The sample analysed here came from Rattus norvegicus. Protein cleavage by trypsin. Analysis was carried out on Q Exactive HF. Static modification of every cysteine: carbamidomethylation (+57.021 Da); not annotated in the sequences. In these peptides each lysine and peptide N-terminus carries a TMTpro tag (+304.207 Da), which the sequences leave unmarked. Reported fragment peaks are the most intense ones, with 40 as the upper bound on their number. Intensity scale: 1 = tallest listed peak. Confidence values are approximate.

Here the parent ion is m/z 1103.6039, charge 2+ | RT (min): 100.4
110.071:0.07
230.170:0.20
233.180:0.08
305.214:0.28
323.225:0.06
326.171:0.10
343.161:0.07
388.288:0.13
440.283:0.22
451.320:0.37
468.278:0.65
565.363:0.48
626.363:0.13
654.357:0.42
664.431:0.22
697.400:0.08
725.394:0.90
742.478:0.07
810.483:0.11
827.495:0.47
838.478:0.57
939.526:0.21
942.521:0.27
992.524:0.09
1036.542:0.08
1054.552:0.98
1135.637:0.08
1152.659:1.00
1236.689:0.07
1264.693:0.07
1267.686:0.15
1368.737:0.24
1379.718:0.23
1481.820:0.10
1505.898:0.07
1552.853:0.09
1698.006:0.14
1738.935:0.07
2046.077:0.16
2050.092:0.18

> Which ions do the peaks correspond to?
* 305.21 = intact tag
* 326.17 = internal DPI
* 440.28 = a1
* 451.32 = y1
* 468.28 = b1
* 565.36 = y2
* 626.36 = a2
* 654.36 = b2
* 664.43 = y3
* 697.40 = a3
* 725.39 = b3
* 810.48 = a4
* 827.50 = y4
* 838.48 = b4
* 939.53 = b5
* 942.52 = y5
* 1036.54 = b6-18
* 1054.55 = b6
* 1135.64 = y7-17
* 1152.66 = y7
* 1236.69 = a8
* 1264.69 = b8
* 1267.69 = y8
* 1368.74 = y9
* 1379.72 = b9
* 1481.82 = y10
* 1552.85 = y11
* 1738.94 = y12

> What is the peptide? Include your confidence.
YWAITDPIDYVNK (confidence 0.99)